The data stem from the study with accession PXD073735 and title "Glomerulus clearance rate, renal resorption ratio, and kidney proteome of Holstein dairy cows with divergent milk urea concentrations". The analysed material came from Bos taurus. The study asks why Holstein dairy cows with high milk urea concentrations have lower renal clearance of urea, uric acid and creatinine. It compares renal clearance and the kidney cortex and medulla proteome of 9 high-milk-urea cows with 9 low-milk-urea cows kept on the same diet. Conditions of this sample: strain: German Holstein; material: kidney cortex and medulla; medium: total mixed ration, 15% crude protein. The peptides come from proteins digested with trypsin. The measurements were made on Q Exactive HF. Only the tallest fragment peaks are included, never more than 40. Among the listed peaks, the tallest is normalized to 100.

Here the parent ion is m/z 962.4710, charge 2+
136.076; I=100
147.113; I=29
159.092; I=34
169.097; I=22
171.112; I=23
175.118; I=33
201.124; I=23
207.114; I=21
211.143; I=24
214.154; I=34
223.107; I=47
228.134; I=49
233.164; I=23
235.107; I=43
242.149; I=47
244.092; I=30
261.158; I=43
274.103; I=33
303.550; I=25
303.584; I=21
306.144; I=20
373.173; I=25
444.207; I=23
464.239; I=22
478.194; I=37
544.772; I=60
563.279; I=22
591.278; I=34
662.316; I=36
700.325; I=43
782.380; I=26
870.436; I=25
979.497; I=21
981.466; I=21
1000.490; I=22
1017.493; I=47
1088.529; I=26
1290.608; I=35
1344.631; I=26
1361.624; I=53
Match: AYAGDIANQLASDAVQIFG - 99%
Modified residues: none; Elemental formula: C85H130N22O29; Error: -5.2 ppm; Share of listed intensity explained: 66%; Backbone bonds with an ion: 10 of 18; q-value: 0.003; Protein match: Medium-chain specific acyl-CoA dehydrogenase, mitochondrial (ACADM, Q3SZB4); Position in protein: 359-377; Residues whose order the peaks leave open: A1-Y2, G4-D5, N8-L10, S12-D13, V15-I17, F18-G19
Marked peaks:
136.076 → imm Y
171.112 → internal-AV
207.114 → a2
214.154 → internal-QL-CO
223.107 → y2
228.134 → internal-VQ
233.164 → internal-IF-CO
235.107 → b2
242.149 → internal-QL
244.092 → internal-AGD
261.158 → internal-IF
274.103 → internal-ASD
306.144 → b3
373.173 → internal-SDAV
478.194 → b5
563.279 → a6
591.278 → b6
662.316 → b7
1000.490 → b10-NH3
1017.493 → b10
1088.529 → b11
1290.608 → b13
1344.631 → b14-NH3
1361.624 → b14